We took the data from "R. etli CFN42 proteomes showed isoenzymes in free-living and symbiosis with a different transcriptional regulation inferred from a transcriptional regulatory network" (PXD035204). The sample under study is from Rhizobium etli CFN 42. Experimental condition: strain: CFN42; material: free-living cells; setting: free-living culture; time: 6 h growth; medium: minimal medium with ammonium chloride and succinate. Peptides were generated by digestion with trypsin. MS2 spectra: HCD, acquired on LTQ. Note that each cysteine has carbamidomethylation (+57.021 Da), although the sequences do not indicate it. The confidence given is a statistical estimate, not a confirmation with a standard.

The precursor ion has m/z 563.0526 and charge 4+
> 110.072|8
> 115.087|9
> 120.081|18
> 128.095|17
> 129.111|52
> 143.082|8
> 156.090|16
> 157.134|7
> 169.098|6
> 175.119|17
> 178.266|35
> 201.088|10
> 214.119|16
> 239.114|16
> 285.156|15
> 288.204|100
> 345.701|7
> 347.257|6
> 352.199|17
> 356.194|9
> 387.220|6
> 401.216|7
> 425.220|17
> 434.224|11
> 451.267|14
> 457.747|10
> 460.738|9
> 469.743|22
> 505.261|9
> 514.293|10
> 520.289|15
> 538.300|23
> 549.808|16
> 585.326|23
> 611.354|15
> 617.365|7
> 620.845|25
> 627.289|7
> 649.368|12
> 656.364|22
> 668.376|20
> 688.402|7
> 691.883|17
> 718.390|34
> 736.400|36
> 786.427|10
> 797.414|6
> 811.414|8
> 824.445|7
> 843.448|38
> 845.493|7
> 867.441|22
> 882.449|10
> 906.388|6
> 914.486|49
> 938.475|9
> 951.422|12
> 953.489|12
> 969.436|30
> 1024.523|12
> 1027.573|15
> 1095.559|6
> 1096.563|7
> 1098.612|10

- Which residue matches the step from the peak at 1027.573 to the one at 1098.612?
  The peaks are 71.039 apart, matching alanine (A) with residue mass 71.037.

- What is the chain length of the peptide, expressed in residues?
  It has 22 residues.

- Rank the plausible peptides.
    THLVSPTMAAAAAIAGHFVDIR - 0.99

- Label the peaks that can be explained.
  110.07 = immonium H | 115.09 = internal AA-CO | 120.08 = immonium F | 143.08 = internal AA | 175.12 = y1 | 214.12 = internal AAA | 239.11 = b2 | 285.16 = internal AAAA | 288.20 = y2 | 352.20 = b3 | 425.22 = b8-H2O++ | 434.22 = b8++ | 451.27 = b4 | 457.75 = y8++ | 460.74 = b9-H2O++ | 469.74 = b9++ | 505.26 = b10++ | 514.29 = y9++ | 520.29 = b5-H2O | 538.30 = b5 | 549.81 = y10++ | 585.33 = y11++ | 620.85 = y12++ | 649.37 = y5 | 656.36 = y13++ | 691.88 = y14++ | 718.39 = b7-H2O | 736.40 = b7 | 786.43 = y6 | 843.45 = y7 | 867.44 = b8 | 914.49 = y8 | 938.48 = b9 | 1027.57 = y9 | 1098.61 = y10

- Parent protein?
  3-isopropylmalate dehydratase large subunit (leuC, Q2K376), residues 445 to 466.

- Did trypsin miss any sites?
  Count: 0.

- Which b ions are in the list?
  b2, b3, b4, b5, b7, b8, b9 and b10.

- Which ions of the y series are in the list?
  y1, y2, y5, y6, y7, y8, y9, y10, y11, y12, y13 and y14.